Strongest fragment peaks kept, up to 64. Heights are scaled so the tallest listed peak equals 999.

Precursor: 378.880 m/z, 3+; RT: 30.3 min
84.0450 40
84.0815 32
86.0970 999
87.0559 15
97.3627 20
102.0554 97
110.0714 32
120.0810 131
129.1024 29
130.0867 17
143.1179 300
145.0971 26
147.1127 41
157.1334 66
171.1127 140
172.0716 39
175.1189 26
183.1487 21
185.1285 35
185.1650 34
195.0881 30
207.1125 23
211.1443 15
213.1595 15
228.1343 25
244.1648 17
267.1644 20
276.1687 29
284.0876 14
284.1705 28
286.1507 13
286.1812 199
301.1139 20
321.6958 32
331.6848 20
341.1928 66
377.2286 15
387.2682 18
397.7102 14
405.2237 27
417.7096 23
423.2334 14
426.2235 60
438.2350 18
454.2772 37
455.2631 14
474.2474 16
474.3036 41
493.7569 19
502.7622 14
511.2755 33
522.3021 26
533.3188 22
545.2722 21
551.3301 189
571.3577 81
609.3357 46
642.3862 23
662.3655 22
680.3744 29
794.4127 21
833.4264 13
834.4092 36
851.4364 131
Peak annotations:
147.1127 y1
284.1705 y2
341.1928 y3
454.2772 y4
551.3301 y5
276.1687 y5++
680.3744 y6
794.4127 y7
397.7102 y7++
851.4364 y8
426.2235 y8++
511.2755 y10++
171.1127 b2
455.2631 b5
129.1024 y1-H2O
130.0867 y1-NH3
662.3655 y6-H2O
331.6848 y6-H2O++
833.4264 y8-H2O
834.4092 y8-NH3
417.7096 y8-NH3++
474.2474 y9-NH3++
502.7622 y10-NH3++
438.2350 b5-NH3
143.1179 a2
172.0716 int(GN)
183.1487 int(PL-CO)
195.0881 int(GH)
211.1443 int(PL)
228.1343 int(GLG)
301.1139 int(GNE)
405.2237 int(PLGH)
84.0450 E-H2O immonium
84.0815 K-NH3 immonium
86.0970 L/I immonium
87.0559 N immonium
102.0554 E immonium
110.0714 H immonium
Proposed peptide: IGLGNEPLGHK (99%)
Modified residues: none; Chemical formula: C50H83N15O15; Share of listed intensity explained: 73%; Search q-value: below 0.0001; Protein: ErfK/YbiS/YcfS/YnhG family protein (Pden_4043, A1B9B5); Residues: 59-69; Species: Paracoccus denitrificans; Measured neutral mass: 1133.618 Da; Order not fixed by the main ion series: none

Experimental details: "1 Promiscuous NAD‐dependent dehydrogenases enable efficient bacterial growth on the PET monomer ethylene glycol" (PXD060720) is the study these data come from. organism=Paracoccus denitrificans SD1. The sample: material: cells. Protein cleavage by trypsin. Instrument used: Orbitrap Exploris 480. Fragmentation used: HCD.